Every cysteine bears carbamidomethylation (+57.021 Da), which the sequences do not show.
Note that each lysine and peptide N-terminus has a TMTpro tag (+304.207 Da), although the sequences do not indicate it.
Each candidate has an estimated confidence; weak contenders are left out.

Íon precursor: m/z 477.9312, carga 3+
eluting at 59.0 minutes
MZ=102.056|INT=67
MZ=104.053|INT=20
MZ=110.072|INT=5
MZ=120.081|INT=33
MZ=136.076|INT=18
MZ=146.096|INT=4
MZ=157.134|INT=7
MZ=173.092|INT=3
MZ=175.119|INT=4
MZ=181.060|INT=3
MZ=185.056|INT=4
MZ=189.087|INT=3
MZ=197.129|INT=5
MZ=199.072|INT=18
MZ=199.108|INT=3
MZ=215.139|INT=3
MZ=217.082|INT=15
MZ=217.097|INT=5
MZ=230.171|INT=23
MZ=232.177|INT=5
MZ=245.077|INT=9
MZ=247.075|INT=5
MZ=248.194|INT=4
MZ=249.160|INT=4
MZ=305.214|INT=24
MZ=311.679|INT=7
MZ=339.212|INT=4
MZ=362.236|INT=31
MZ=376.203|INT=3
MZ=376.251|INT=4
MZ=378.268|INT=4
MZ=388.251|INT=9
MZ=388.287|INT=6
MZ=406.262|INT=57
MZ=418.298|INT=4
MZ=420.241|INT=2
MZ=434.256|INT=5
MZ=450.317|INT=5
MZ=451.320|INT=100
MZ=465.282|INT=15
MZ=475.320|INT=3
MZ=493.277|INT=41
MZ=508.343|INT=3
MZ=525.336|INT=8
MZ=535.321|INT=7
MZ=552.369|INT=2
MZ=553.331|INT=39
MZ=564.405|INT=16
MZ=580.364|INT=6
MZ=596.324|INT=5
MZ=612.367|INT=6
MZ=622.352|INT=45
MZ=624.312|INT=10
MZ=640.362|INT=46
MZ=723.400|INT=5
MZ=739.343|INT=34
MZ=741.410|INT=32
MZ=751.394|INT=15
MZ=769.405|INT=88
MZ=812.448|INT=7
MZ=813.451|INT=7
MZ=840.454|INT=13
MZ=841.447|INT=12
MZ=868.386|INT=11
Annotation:
y1 +K	451.32
y2 +L	564.41
b1 +G	362.24
b2 +M	493.28
b3 +M	624.31
b4 +D	739.34
b5 +E	868.39
a2	465.28
a3	596.32
imm(E)	102.06
imm(M)	104.05
cleaved tag	305.21
Leading candidate: GMMDELK
Confidence in the match: 99%
Alternatives: none close
Formula: C49[13C]14H108N10[15N]4O18S2
Calculated monoisotopic mass: 1430.7759 Da
Bond coverage: 6 of 6
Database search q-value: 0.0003
Residues whose order the peaks leave open: none

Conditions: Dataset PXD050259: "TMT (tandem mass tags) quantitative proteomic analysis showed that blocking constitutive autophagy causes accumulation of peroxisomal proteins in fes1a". Species: Arabidopsis thaliana. Experimental condition: material: seedlings; medium: MS solid medium. Enzyme used for proteolysis: trypsin. Spectra were recorded on Q Exactive HF using HCD fragmentation.